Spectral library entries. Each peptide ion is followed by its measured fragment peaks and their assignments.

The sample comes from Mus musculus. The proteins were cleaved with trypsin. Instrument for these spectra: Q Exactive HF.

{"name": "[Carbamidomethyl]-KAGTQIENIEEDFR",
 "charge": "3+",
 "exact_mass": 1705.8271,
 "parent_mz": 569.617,
 "mzs": [120.081, 129.103, 130.087, 136.076, 141.102, 143.082, 147.113, 158.093, 171.149, 175.119, 186.124, 190.097, 215.139, 216.320, 226.083, 227.103, 232.141, 240.135, 242.149, 243.134, 244.092, 258.072, 263.140, 287.136, 294.146, 305.161, 322.188, 333.178, 356.108, 366.177, 374.171, 385.715, 399.271, 407.265, 432.259, 437.210, 459.266, 499.768, 508.252, 525.279, 526.264, 543.289, 549.303, 566.256, 572.352, 628.380, 633.360, 639.348, 656.373, 677.294, 695.300, 715.338, 732.384, 752.419, 770.418, 785.419, 808.379, 881.437, 899.462, 905.401, 922.429, 998.529, 1034.439, 1051.463],
 "intensities": [1902, 1278, 736, 631, 879, 872, 766, 651, 394, 1588, 668, 370, 356, 516, 478, 421, 521, 384, 662, 358, 402, 526, 409, 461, 483, 623, 9999, 409, 357, 520, 715, 594, 608, 412, 623, 1065, 695, 374, 868, 439, 568, 2905, 359, 1810, 489, 426, 2890, 378, 1887, 1045, 4758, 554, 962, 762, 702, 771, 1411, 1024, 2551, 709, 1805, 567, 725, 665],
 "label": ["b2-H2O 2+", "", "", "", "", "", "", "y1-NH3", "", "y1", "b1", "", "internal IE-CO", "", "internal EN-H2O", "", "", "b2-NH3", "internal QI", "internal IE", "internal EN", "", "b5-H2O 2+", "internal GTQ", "", "y2-NH3", "y2", "", "", "", "", "", "", "", "", "y3", "", "", "", "b5-H2O", "b5-NH3", "b5", "", "y4", "", "a6", "", "b6-NH3", "b6", "y5-H2O", "y5", "", "", "", "", "b7", "y6", "b8-H2O", "b8", "y7-NH3", "y7", "", "y8-NH3", "y8"]}
How sure: 0.85

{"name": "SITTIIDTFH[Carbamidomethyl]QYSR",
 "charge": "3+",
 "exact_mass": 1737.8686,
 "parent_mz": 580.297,
 "mzs": [84.045, 84.081, 86.097, 87.056, 101.071, 105.066, 112.076, 112.087, 112.112, 116.071, 120.081, 128.107, 129.102, 130.086, 136.076, 147.113, 158.093, 169.134, 173.129, 175.107, 175.120, 185.092, 185.165, 186.125, 187.144, 197.128, 199.181, 201.124, 203.103, 207.114, 213.160, 215.139, 221.129, 226.155, 227.176, 229.120, 252.170, 262.150, 280.166, 284.161, 285.228, 298.177, 313.185, 333.178, 367.197, 385.206, 425.215, 553.268, 590.285, 747.354, 894.415, 949.478, 951.443, 977.461, 995.468, 1050.476, 1075.450, 1092.480, 1110.496, 1187.695, 1205.580, 1223.581, 1336.667, 1437.721],
 "intensities": [265, 194, 6098, 745, 308, 259, 197, 129, 160, 130, 637, 861, 130, 834, 215, 144, 251, 149, 9999, 487, 545, 1238, 213, 225, 1423, 173, 566, 1617, 932, 398, 234, 413, 137, 183, 141, 183, 377, 234, 248, 197, 315, 1016, 358, 173, 218, 168, 242, 350, 100, 1575, 1677, 102, 532, 785, 4436, 200, 305, 1180, 4804, 107, 818, 2622, 936, 163],
 "label": ["imm Q-NH3", "", "imm L/I", "", "imm Q", "", "", "imm R-NH3", "", "", "imm F", "", "", "", "imm Y", "", "y1-NH3", "", "a2", "internal TT-CO", "y1", "internal TT-H2O", "", "", "internal IT-CO", "internal IT-H2O", "internal II-CO", "b2", "internal TT", "", "", "internal IT", "", "", "internal II", "internal ID", "", "y2", "", "b3-H2O", "", "", "", "", "", "b4-H2O", "y3", "y4", "", "y5", "y6", "", "", "y7-H2O", "y7", "", "", "y8-H2O", "y8", "", "y9-H2O", "y9", "y10", "y11"]}
How sure: 0.90

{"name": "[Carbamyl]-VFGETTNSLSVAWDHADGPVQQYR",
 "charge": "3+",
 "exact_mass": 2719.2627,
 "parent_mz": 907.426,
 "mzs": [127.087, 129.102, 130.066, 143.082, 143.118, 147.113, 159.092, 175.120, 183.149, 185.092, 187.071, 205.097, 211.144, 219.150, 234.145, 240.134, 290.149, 333.213, 334.139, 347.172, 353.224, 404.250, 533.295, 594.302, 638.407, 662.334, 698.334, 724.353, 751.486, 775.422, 790.421, 795.389, 830.422, 847.443, 862.452, 894.459, 915.503, 933.488, 962.469, 983.620, 1011.602, 1030.543, 1033.507, 1125.644, 1127.596, 1170.568, 1184.619, 1215.618, 1238.730, 1285.594, 1385.721, 1396.807, 1425.760, 1471.669, 1482.807, 1538.849, 1542.720, 1567.863, 1577.847, 1595.873, 1641.778, 1728.812, 1928.931, 2399.238],
 "intensities": [478, 916, 572, 820, 804, 483, 2081, 613, 2717, 508, 475, 1136, 1505, 545, 1420, 743, 967, 469, 1081, 667, 520, 696, 597, 602, 533, 629, 626, 687, 473, 565, 757, 918, 590, 9999, 1070, 754, 826, 720, 2800, 484, 749, 3120, 2712, 2551, 4121, 5331, 1213, 574, 1863, 2064, 609, 738, 811, 2189, 562, 854, 2206, 579, 506, 1138, 536, 879, 726, 713],
 "label": ["", "", "", "b1", "", "", "imm W", "y1", "", "", "internal GE", "internal FG", "", "", "", "", "b2", "", "internal FGE", "b3", "", "", "", "y4", "", "", "", "", "", "", "y6", "", "y7-NH3", "y7", "", "", "", "", "y8", "", "", "", "y9", "", "", "y10", "", "", "", "y11", "", "", "", "y12", "", "", "y13", "", "", "", "y14", "y15", "y17", ""]}
How sure: 0.85